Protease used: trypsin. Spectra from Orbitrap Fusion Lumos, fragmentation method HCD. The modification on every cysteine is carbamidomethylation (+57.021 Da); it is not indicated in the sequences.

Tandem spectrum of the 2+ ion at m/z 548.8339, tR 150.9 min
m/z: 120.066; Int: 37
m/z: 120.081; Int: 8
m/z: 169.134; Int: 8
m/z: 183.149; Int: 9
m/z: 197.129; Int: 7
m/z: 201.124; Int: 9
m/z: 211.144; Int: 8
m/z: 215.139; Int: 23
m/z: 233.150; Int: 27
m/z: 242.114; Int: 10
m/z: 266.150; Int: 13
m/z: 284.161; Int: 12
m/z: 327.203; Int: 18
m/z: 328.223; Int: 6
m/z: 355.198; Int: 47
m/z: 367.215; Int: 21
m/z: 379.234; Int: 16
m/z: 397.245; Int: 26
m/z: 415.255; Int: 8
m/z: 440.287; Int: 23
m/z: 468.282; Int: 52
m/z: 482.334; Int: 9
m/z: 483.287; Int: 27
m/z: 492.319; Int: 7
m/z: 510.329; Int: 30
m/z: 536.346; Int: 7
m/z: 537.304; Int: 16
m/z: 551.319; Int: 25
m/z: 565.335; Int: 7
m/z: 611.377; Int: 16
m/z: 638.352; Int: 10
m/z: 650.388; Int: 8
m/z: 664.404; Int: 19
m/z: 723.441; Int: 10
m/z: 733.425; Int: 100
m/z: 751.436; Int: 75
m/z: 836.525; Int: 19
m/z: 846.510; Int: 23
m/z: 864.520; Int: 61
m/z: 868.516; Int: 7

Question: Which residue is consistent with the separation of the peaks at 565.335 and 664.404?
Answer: The interval measures 99.069 and matches valine (V), residue mass 99.068.

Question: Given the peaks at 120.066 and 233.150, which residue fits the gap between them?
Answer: They sit 113.084 apart, and that matches leucine or isoleucine (L/I) (residue mass 113.084).

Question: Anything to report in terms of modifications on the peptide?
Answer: No.

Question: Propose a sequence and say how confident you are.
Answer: LPSGLPVSLLT (confidence 98%)

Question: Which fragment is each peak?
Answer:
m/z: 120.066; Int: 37 [y(1)]
m/z: 120.081; Int: 8 [unknown]
m/z: 169.134; Int: 8 [internal PV-CO]
m/z: 183.149; Int: 9 [a(2)]
m/z: 197.129; Int: 7 [internal PV]
m/z: 201.124; Int: 9 [internal SL]
m/z: 211.144; Int: 8 [b(2)]
m/z: 215.139; Int: 23 [y(2)-H2O]
m/z: 233.150; Int: 27 [y(2)]
m/z: 242.114; Int: 10 [internal PSG]
m/z: 266.150; Int: 13 [internal PVS-H2O]
m/z: 284.161; Int: 12 [internal PVS]
m/z: 327.203; Int: 18 [a(4)]
m/z: 328.223; Int: 6 [y(3)-H2O]
m/z: 355.198; Int: 47 [b(4)]
m/z: 367.215; Int: 21 [unknown]
m/z: 379.234; Int: 16 [unknown]
m/z: 397.245; Int: 26 [internal LPVS]
m/z: 415.255; Int: 8 [y(4)-H2O]
m/z: 440.287; Int: 23 [a(5)]
m/z: 468.282; Int: 52 [b(5)]
m/z: 482.334; Int: 9 [unknown]
m/z: 483.287; Int: 27 [unknown]
m/z: 492.319; Int: 7 [unknown]
m/z: 510.329; Int: 30 [internal PVSLL]
m/z: 536.346; Int: 7 [unknown]
m/z: 537.304; Int: 16 [unknown]
m/z: 551.319; Int: 25 [internal PSGLPV]
m/z: 565.335; Int: 7 [b(6)]
m/z: 611.377; Int: 16 [y(6)-H2O]
m/z: 638.352; Int: 10 [unknown]
m/z: 650.388; Int: 8 [unknown]
m/z: 664.404; Int: 19 [b(7)]
m/z: 723.441; Int: 10 [a(8)]
m/z: 733.425; Int: 100 [b(8)-H2O]
m/z: 751.436; Int: 75 [b(8)]
m/z: 836.525; Int: 19 [a(9)]
m/z: 846.510; Int: 23 [b(9)-H2O]
m/z: 864.520; Int: 61 [b(9)]
m/z: 868.516; Int: 7 [y(9)-H2O]

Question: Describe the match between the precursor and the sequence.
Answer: Calculated m/z: 548.8343; error: -0.7 ppm.

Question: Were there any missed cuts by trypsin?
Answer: No site was missed.

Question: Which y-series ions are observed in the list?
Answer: y1 and y2.